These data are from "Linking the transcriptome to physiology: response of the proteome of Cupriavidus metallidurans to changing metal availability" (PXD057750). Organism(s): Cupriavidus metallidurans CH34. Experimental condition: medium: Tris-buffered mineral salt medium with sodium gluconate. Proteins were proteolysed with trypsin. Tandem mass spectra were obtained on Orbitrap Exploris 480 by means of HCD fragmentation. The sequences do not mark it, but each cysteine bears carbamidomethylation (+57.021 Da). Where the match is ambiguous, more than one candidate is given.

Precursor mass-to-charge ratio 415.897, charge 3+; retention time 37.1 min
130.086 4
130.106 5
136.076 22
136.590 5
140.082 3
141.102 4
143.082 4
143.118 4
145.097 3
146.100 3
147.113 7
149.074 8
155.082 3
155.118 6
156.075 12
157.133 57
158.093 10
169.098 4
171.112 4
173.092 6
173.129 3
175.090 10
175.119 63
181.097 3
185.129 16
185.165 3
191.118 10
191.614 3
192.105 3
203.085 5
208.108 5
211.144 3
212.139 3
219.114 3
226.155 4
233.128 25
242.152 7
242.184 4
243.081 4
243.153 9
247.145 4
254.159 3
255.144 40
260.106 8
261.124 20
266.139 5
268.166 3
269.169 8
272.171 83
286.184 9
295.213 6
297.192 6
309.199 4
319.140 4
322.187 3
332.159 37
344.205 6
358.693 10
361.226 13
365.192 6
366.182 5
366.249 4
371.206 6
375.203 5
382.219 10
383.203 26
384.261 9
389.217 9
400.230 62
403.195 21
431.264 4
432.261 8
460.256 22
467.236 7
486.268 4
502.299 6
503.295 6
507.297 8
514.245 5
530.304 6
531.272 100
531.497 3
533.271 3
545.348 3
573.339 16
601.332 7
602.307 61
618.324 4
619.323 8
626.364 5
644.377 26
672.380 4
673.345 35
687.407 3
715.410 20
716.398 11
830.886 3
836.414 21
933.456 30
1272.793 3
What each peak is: 136.076 -> immonium Y | 136.590 -> y2++ | 143.082 -> int(AA) | 157.133 -> a2 | 158.093 -> y1-NH3 | 175.090 -> int(AM-CO) | 175.119 -> y1 | 185.129 -> b2 | 192.105 -> y3-NH3++ | 203.085 -> int(AM) | 226.155 -> int(KP) | 233.128 -> int(PY-CO) | 242.184 -> int(LK) | 254.159 -> y2-H2O | 255.144 -> y2-NH3 | 260.106 -> int(MQ) | 261.124 -> int(PY) | 266.139 -> y4++ | 272.171 -> y2 | 295.213 -> b3-H2O | 332.159 -> int(PYA) | 382.219 -> y3-H2O | 383.203 -> y3-NH3 | 389.217 -> int(KPY) | 400.230 -> y3 | 403.195 -> int(PYAA) | 460.256 -> int(KPYA) | 467.236 -> y8++ | 502.299 -> int(LKPY) | 514.245 -> y4-NH3 | 531.272 -> y4 | 545.348 -> a5 | 573.339 -> b5 | 602.307 -> y5 | 626.364 -> b6-H2O | 644.377 -> b6 | 673.345 -> y6 | 715.410 -> b7 | 836.414 -> y7 | 933.456 -> y8
Candidate peptides:
#1 ALKPYAAMQPR: confident, 99%
Mods: none | Formula: C56H92N16O14S | Backbone bonds with an ion: 9 of 10 | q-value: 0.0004 | Source protein: Extra-cytoplasmic Solute Receptor (bug, Q1LS60) | Position in protein: 219-229 | Protein's organism: Cupriavidus metallidurans